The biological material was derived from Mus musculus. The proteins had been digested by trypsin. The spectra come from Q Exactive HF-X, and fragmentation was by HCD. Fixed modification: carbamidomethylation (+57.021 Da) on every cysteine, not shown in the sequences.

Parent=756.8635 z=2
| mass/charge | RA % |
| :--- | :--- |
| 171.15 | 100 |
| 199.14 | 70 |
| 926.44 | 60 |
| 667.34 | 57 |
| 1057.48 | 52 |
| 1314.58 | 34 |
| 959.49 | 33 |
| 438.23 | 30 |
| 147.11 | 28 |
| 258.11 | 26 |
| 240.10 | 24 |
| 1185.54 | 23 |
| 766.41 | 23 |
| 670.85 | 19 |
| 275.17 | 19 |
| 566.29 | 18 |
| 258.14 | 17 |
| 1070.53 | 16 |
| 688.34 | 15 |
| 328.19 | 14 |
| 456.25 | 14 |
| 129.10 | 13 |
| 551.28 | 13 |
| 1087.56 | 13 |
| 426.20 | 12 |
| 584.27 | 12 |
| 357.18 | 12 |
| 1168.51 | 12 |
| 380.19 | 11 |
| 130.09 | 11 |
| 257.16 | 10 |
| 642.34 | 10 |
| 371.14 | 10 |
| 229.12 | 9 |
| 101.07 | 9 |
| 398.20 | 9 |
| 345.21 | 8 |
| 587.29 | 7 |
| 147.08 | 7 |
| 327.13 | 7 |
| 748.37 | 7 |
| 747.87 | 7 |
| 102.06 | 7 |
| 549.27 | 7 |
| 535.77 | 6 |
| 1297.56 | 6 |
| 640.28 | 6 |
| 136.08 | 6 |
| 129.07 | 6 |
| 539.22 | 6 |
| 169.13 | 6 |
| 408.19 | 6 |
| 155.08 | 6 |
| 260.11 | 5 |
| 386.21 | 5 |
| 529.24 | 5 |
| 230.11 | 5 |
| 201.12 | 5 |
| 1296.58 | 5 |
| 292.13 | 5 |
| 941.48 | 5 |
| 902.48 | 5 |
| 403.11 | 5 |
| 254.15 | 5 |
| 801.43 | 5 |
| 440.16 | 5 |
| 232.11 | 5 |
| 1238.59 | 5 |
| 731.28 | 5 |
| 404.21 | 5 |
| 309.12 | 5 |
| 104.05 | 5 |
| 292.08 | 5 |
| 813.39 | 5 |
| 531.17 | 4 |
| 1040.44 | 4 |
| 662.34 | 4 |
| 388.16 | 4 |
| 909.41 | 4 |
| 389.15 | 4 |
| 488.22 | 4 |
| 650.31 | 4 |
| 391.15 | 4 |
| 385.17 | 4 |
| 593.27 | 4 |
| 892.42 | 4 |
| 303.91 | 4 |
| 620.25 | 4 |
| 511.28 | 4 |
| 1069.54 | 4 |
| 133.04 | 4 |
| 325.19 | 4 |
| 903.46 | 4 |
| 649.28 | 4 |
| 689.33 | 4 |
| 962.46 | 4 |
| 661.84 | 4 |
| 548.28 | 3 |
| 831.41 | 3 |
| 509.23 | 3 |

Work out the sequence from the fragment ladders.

Precursor (2+) at m/z 756.8635: neutral mass 1511.712 Da.

The y series is read from the C-terminus and starts from water plus a proton (19.018):
y1 147.11: +128.09 = K
y2 275.17: +128.06 = Q
y3 438.23: +163.06 = Y
y4 566.29: +128.06 = Q
y5 667.34: +101.05 = T
y6 766.41: +99.07 = V
y7 926.44: +160.03 = C(+57.02)
y8 1057.48: +131.04 = M
y9 1185.54: +128.06 = Q
y10 1314.58: +129.04 = E
Subtract the last y ion from the whole peptide (MH+): 198.14 = a gap consistent with V + V

In the b series, reading runs from the N-terminus and begins at a proton (1.007):
b2 199.14: +198.13 = a gap consistent with V + V
b3 328.19: +129.05 = E
b4 456.25: +128.06 = Q
b5 587.29: +131.04 = M

Combined: {198.13}EQMCVTQYQK. These steps give only the mass of each gap.

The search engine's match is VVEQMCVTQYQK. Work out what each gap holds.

VV weighs 198.137, for the gap of 198.13.
The whole peptide comes to 1511.711 Da, against 1511.712 measured.

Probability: 99%
Assigned peaks: 101.07 (imm Q) | 102.06 (imm E) | 104.05 (imm M) | 129.10 (y1-H2O) | 130.09 (y1-NH3) | 133.04 (imm C(cam)) | 136.08 (imm Y) | 147.11 (y1) | 171.15 (a2) | 199.14 (b2) | 201.12 (int. VT) | 229.12 (int. VE) | 230.11 (int. TQ) | 232.11 (int. QM-CO) | 240.10 (int. EQ-H2O) | 257.16 (y2-H2O) | 258.11 (int. EQ) | 258.14 (y2-NH3) | 260.11 (int. QM) | 275.17 (y2) | 292.08 (int. MC) | 292.13 (int. QY) | 328.19 (b3) | 357.18 (int. VEQ) | 371.14 (int. EQM-H2O) | 389.15 (int. EQM) | 391.15 (int. MCV) | 438.23 (y3) | 456.25 (b4) | 488.22 (int. VEQM) | 529.24 (y8++) | 548.28 (y4-H2O) | 549.27 (y4-NH3) | 566.29 (y4) | 584.27 (y9-H2O++) | 587.29 (b5) | 593.27 (y9++) | 649.28 (y10-NH3++) | 650.31 (y5-NH3) | 667.34 (y5) | 766.41 (y6) | 909.41 (y7-NH3) | 926.44 (y7) | 1057.48 (y8) | 1168.51 (y9-NH3) | 1185.54 (y9) | 1296.58 (y10-H2O) | 1297.56 (y10-NH3) | 1314.58 (y10)
Further peaks fit a co-eluting peptide: GDGPVQGTIHFEQK, 2+, precursor 756.88. Ions: 327.13 (b4) | 404.21 (y3) | 426.20 (b5) | 551.28 (y4) | 688.34 (y5) | 801.43 (y6) | 902.48 (y7) | 959.49 (y8) | 1087.56 (y9)